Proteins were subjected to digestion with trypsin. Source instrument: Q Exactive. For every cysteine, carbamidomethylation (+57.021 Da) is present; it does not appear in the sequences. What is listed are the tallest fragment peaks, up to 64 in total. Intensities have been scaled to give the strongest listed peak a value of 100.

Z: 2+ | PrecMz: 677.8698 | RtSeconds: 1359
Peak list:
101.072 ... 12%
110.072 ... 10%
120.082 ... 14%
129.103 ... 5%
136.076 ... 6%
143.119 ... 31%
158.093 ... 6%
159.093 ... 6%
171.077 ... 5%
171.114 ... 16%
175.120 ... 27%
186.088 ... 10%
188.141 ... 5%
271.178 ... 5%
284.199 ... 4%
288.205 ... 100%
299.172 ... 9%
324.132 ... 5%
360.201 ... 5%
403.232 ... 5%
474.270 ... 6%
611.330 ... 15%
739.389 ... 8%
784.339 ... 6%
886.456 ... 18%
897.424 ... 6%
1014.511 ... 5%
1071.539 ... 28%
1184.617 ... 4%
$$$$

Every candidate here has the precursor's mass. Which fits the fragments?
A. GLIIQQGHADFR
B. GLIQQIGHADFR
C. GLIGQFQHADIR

Best fit: C
Ion matches (b and y): 5 for A, 5 for B and 12 for C.

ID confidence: 0.99
Fragment matches:
175.120	y1+
288.205	y2+
403.232	y3+
474.270	y4+
611.330	y5+
739.389	y6+
886.456	y7+
1014.511	y8+
1071.539	y9+
1184.617	y10+
171.114	b2+
284.199	b3+
158.093	y1-NH3+
271.178	y2-NH3+
143.119	a2+
186.088	int. GQ
299.172	int. IGQ
324.132	int. HAD
101.072	Imm-Q
110.072	Imm-H
120.082	Imm-F